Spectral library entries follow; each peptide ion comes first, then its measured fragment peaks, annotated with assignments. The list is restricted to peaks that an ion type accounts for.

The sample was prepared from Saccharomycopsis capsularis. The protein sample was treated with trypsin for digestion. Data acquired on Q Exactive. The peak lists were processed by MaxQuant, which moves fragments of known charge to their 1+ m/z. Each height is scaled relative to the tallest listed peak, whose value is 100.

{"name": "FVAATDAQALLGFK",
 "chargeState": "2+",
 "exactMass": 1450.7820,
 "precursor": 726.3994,
 "peaks": {"101.071": [4, "immonium Q"], "115.086": [3, "int. AA-CO"], "120.080": [100, "immonium F"], "129.102": [13, "y_1-H2O"], "130.086": [5, "y_1-NH3"], "143.081": [3, "int. AA"], "143.118": [4, "int. VA-CO"], "147.112": [5, "y_1"], "171.112": [5, "int. VA"], "200.103": [3, "int. AQ"], "217.081": [3, "int. TD"], "219.148": [89, "a_2"], "247.143": [46, "b_2"], "288.118": [3, "int. ATD"], "294.180": [5, "y_2"], "315.129": [3, "int. DAQ"], "318.180": [17, "b_3"], "351.201": [9, "y_3"], "464.286": [14, "y_4"], "577.366": [6, "y_5"], "648.408": [13, "y_6"], "776.454": [3, "y_7"], "847.497": [12, "y_8"], "962.524": [6, "y_9"], "1063.572": [10, "y_10"], "1134.596": [6, "y_11"], "1205.657": [8, "y_12"]}}
Match probability: 0.99

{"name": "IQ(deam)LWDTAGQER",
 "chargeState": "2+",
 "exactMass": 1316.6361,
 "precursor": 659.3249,
 "peaks": {"102.055": [4, "immonium E"], "159.091": [18, "immonium W"], "175.118": [11, "y_1"], "215.138": [54, "a_2"], "243.133": [100, "b_2"], "272.174": [11, "int. LW-CO"], "300.169": [7, "int. LW"], "302.113": [4, "int. WD"], "304.159": [2, "y_2"], "356.216": [8, "b_3"], "415.195": [6, "y_3-NH3"], "473.205": [3, "y_8-NH3^2+"], "489.239": [18, "y_4"], "542.293": [2, "b_4"], "560.277": [17, "y_5"], "661.323": [43, "y_6"], "758.339": [5, "y_7-H2O"], "759.321": [3, "y_7-NH3"], "776.349": [60, "y_7"], "944.412": [3, "y_8-H2O"], "945.398": [3, "y_8-NH3"], "962.426": [63, "y_8"], "1075.511": [18, "y_9"]}}
Match probability: 0.85
Competing matches: LQ(deam)LWDTAGQER (confidence 0.05); LQ(deam)IWDTAGQER (confidence 0.05)

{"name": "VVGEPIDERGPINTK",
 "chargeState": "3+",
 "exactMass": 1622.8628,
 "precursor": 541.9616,
 "peaks": {"129.102": [30, "y_1-H2O"], "130.086": [11, "y_1-NH3"], "147.113": [19, "y_1"], "159.076": [10, "int. GE-CO"], "171.149": [100, "a_2"], "187.071": [7, "int. GE"], "199.144": [30, "b_2"], "248.160": [12, "y_2"], "256.165": [12, "b_3"], "326.171": [7, "int. PID"], "362.201": [7, "y_3"], "914.504": [14, "y_8"], "1239.668": [96, "y_11"], "1425.729": [47, "y_13"]}}
Match probability: 0.99

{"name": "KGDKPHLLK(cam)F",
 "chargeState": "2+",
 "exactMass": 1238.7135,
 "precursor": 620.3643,
 "peaks": {"110.071": [32, "immonium H"], "120.081": [11, "immonium F"], "169.097": [73, "b_2-NH3"], "186.123": [78, "b_2"], "235.119": [60, "int. PH"], "251.150": [11, "int. HL"], "283.139": [11, "b_3-H2O"], "301.151": [37, "b_3"], "348.201": [15, "int. PHL"], "351.202": [80, "y_2"], "429.242": [27, "b_4"], "461.285": [13, "int. PHLL"], "464.281": [16, "y_3"], "714.419": [8, "y_5"], "776.436": [20, "b_7"], "811.478": [42, "y_6"], "872.497": [9, "b_8-NH3"], "889.519": [25, "b_8"], "890.519": [25, "b_8 iso1"], "1057.611": [28, "b_9-NH3"], "1074.636": [44, "b_9"], "1239.719": [100, "p"]}}
Match probability: 0.90

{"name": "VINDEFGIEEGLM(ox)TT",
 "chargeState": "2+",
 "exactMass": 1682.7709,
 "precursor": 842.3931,
 "peaks": {"102.055": [12, "y_1-H2O"], "120.065": [19, "y_1"], "120.080": [20, "immonium F"], "143.117": [13, "int. GI-CO"], "171.112": [15, "int. GI"], "185.164": [100, "a_2"], "187.071": [17, "int. EG"], "203.102": [53, "y_2-H2O"], "213.159": [44, "b_2"], "221.112": [48, "y_2"], "230.076": [50, "int. ND"], "245.076": [12, "int. DE"], "249.089": [41, "int. M(ox)T"], "300.154": [11, "int. GIE"], "316.113": [11, "int. EEG"], "318.146": [17, "int. GLM(ox)"], "327.202": [15, "b_3"], "343.159": [23, "int. IND"], "350.136": [59, "y_3-H2O"], "359.119": [38, "int. NDE"], "368.148": [27, "y_3"], "442.229": [17, "b_4"], "506.185": [15, "int. NDEF"], "520.241": [13, "y_5-H2O"]}}
Match probability: 0.99